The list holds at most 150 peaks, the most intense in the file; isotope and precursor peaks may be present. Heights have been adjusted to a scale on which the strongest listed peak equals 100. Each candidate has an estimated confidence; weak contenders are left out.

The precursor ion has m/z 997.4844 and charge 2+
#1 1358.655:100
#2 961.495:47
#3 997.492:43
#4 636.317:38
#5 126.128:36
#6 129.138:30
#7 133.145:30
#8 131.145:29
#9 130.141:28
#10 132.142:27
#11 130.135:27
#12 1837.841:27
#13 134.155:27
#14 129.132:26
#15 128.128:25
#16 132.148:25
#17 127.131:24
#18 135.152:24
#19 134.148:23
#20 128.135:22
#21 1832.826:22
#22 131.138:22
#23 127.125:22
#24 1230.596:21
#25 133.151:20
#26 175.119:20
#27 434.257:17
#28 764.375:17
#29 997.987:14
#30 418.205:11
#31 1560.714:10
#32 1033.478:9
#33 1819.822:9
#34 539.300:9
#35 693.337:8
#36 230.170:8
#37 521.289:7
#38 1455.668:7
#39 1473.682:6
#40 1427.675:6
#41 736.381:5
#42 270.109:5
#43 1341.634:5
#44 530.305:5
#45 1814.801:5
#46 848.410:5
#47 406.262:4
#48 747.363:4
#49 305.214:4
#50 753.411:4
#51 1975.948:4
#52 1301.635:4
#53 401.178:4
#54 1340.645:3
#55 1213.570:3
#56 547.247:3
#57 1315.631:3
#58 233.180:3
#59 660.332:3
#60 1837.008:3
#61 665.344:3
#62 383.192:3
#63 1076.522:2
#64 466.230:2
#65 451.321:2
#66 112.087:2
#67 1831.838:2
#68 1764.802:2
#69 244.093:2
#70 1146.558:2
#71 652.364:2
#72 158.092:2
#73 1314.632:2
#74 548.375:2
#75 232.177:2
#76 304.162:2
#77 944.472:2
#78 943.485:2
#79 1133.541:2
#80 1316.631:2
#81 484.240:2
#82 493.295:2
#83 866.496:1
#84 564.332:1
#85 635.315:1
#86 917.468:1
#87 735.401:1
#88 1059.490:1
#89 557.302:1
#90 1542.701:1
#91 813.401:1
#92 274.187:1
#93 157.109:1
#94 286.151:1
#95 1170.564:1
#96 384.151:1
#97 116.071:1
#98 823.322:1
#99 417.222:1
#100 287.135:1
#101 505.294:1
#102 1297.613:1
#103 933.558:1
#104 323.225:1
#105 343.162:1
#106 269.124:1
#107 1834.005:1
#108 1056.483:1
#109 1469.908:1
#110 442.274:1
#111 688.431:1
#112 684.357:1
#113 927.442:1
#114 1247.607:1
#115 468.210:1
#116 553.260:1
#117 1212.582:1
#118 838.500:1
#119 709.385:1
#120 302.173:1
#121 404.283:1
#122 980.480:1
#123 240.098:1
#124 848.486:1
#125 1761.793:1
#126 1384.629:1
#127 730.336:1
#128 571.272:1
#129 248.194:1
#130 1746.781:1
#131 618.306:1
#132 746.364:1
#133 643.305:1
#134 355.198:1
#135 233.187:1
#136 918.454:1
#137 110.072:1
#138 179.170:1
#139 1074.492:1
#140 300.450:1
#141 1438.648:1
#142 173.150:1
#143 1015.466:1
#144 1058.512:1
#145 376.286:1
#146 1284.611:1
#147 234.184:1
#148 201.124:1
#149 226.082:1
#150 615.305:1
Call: [+304.2071]-ESDGAPGDLTSLENER, 99%
Modifications: a TMTpro tag on the N-terminus
Molecular formula: C75[13C]7H133N21[15N]2O34
Cleavages seen: 15 of 15
Protein: Sorbin and SH3 domain-containing protein 1 (SORBS1, Q9BX66)
Organism: Homo sapiens
Observed mass: 1992.954 Da
Residues the ladder does not order: none
Labelled peaks:
| m/z | ion |
|---|---|
| 112.09 | imm(R-NH3) |
| 126.13 | reporter ion |
| 127.13 | reporter ion |
| 127.13 | reporter ion |
| 128.13 | reporter ion |
| 128.14 | reporter ion |
| 129.13 | reporter ion |
| 129.14 | reporter ion |
| 130.14 | reporter ion |
| 130.14 | reporter ion |
| 131.14 | reporter ion |
| 131.15 | reporter ion |
| 132.14 | reporter ion |
| 132.15 | reporter ion |
| 133.15 | reporter ion |
| 133.15 | reporter ion |
| 134.15 | reporter ion |
| 134.16 | reporter ion |
| 135.15 | reporter ion |
| 157.11 | y1-H2O |
| 158.09 | y1-NH3 |
| 175.12 | y1 |
| 201.12 | internal SL |
| 226.08 | internal EN-H2O |
| 244.09 | internal EN |
| 270.11 | internal PGD |
| 286.15 | y2-H2O |
| 287.14 | y2-NH3 |
| 302.17 | internal LTS |
| 304.16 | y2 |
| 305.21 | intact tag |
| 383.19 | internal PGDL |
| 401.18 | y3-NH3 |
| 406.26 | a1 |
| 418.21 | y3 |
| 434.26 | b1 |
| 484.24 | internal PGDLT |
| 493.30 | a2 |
| 521.29 | b2 |
| 547.25 | y4 |
| 571.27 | internal PGDLTS |
| 618.31 | b3-H2O |
| 636.32 | b3 |
| 643.31 | y5-NH3 |
| 660.33 | y5 |
| 665.34 | a4 |
| 693.34 | b4 |
| 730.34 | y6-NH3 |
| 736.38 | a5 |
| 746.36 | b5-H2O |
| 747.36 | y6 |
| 764.38 | b5 |
| 848.41 | y7 |
| 918.45 | b7 |
| 943.49 | y8-H2O |
| 944.47 | y8-NH3 |
| 961.50 | y8 |
| 997.49 | precursor(2+) |
| 997.99 | precursor(2+)+i |
| 1015.47 | b8-H2O |
| 1033.48 | b8 |
| 1058.51 | y9-H2O |
| 1059.49 | y9-NH3 |
| 1076.52 | y9 |
| 1133.54 | y10 |
| 1146.56 | b9 |
| 1212.58 | y11-H2O |
| 1213.57 | y11-NH3 |
| 1230.60 | y11 |
| 1247.61 | b10 |
| 1284.61 | y12-NH3 |
| 1301.64 | y12 |
| 1340.65 | y13-H2O |
| 1341.63 | y13-NH3 |
| 1358.66 | y13 |
| 1455.67 | y14-H2O |
| 1473.68 | y14 |
| 1542.70 | y15-H2O |
| 1560.71 | y15 |

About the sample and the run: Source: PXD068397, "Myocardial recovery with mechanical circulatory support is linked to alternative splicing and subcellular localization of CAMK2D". The sample was sourced from Homo sapiens. Peptides were produced with trypsin as the protease. Acquisition was done on Q Exactive HF-X. The software merged each recognised isotope cluster into one peak at charge 1.